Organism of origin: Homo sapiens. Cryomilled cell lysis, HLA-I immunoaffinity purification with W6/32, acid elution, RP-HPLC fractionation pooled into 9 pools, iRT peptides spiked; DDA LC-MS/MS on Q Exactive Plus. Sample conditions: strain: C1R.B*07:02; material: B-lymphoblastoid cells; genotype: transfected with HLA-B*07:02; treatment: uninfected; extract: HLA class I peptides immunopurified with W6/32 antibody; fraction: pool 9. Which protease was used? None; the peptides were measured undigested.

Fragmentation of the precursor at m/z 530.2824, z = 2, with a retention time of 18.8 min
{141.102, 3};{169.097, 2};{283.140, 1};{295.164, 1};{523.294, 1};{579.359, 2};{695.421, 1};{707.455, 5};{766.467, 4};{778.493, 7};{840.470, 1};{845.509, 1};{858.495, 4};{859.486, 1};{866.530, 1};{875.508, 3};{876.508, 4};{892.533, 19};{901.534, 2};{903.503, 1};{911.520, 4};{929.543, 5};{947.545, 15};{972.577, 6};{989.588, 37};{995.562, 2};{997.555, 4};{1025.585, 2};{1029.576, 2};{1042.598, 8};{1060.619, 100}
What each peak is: b8-H2O+ 876.508
First choice: RPTPKNSLM[+15.9949]
Probability correct: 0.55
Close rivals: GARGGESAGLKG (confidence 0.05)
The fragments do not clearly separate these candidates.
Measured neutral mass: 1058.550 Da